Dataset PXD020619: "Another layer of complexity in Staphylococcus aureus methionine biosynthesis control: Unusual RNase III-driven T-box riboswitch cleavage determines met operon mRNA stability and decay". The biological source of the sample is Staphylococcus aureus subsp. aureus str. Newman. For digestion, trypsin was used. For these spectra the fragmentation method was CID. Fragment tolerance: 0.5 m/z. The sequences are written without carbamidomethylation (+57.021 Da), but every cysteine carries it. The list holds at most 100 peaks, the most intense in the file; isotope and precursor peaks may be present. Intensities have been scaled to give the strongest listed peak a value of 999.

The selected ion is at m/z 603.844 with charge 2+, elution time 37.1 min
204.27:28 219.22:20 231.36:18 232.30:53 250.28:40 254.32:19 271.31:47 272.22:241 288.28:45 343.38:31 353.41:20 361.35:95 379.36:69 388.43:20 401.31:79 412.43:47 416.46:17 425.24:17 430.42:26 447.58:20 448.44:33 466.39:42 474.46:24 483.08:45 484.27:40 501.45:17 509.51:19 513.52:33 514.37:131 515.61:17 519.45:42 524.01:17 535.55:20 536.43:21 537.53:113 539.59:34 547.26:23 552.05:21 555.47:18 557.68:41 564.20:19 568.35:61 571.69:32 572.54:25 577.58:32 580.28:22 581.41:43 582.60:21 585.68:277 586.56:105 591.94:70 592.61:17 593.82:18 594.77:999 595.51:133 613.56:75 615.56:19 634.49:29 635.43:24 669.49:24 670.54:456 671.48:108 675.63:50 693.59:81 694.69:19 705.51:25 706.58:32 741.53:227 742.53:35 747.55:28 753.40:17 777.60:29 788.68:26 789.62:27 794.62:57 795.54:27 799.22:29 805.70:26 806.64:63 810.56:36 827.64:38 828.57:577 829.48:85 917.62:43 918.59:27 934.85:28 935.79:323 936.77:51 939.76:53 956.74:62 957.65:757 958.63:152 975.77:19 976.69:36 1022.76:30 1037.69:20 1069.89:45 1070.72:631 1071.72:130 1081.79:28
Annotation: [(272.22, "y2 +SR(+10)"), (401.31, "y3 +E"), (514.37, "y4 +I"), (613.56, "y5 +V"), (670.54, "y6 +G"), (741.53, "y7 +A"), (828.57, "y8 +S"), (957.65, "y9 +E"), (1070.72, "y10 +L"), (250.28, "b2 +K(+8)L"), (379.36, "b3 +E"), (466.39, "b4 +S"), (537.53, "b5 +A"), (693.59, "b7 +GV"), (806.64, "b8 +I"), (935.79, "b9 +E"), (1022.76, "b10 +S"), (810.56, "y8-H2O"), (232.30, "b2-H2O"), (361.35, "b3-H2O"), (448.44, "b4-H2O"), (519.45, "b5-H2O"), (675.63, "b7-H2O"), (788.68, "b8-H2O"), (789.62, "b8-NH3"), (917.62, "b9-H2O"), (594.77, "precursor-H2O²⁺"), (671.48, "y6 iso1"), (694.69, "b7 iso1"), (742.53, "y7 iso1"), (829.48, "y8 iso1"), (936.77, "b9 iso1"), (958.63, "y9 iso1"), (1071.72, "y10 iso1")]
Likeliest peptide: K(+8)LESAGVIESR(+10) (prob. 0.99)
Elemental formula: C38[13C]12H89N9[15N]6O18 | Calculated monoisotopic mass: 1205.6735 Da | Cleavages seen: 10 of 10 | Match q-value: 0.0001 | Order taken from the database: none